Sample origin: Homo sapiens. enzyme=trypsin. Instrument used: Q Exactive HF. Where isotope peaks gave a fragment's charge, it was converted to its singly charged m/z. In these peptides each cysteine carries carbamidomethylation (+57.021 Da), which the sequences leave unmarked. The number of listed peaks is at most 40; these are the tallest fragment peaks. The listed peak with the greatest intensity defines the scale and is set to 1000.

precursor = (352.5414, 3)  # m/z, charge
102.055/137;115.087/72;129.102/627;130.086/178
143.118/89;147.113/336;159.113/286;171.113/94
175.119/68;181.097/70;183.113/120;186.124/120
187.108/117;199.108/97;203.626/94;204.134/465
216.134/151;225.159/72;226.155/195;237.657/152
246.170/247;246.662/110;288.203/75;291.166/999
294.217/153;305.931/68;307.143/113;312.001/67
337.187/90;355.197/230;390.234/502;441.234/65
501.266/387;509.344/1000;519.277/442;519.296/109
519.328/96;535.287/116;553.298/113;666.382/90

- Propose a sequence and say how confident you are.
  PKPTIEVSGK
Conf.: 99%
Also possible: none close

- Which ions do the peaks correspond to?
  147.113	y1+ +K
204.134	y2+ +G
291.166	y3+ +S
390.234	y4+ +V
519.277	y5+ +E
226.155	b2+ +PK
666.382	b6+
129.102	y1-H2O+
130.086	y1-NH3+
186.124	y2-H2O+
187.108	y2-NH3+
501.266	y5-H2O+
203.626	b4-H2O++
519.328	b5-H2O+
171.113	internal PT-CO
181.097	internal PT-H2O
199.108	internal PT
441.234	internal PTIE
102.055	imm(E)

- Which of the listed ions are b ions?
  b2 and b6.

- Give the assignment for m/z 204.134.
  m/z 204.134 is y2+: the last 2 residues (GK), charge 1+.

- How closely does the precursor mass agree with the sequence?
  From the calculated m/z, 352.5414, an error of +0.1 ppm follows.

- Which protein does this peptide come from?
  Glutathione reductase, mitochondrial (GSR, P00390), residues 180 to 189.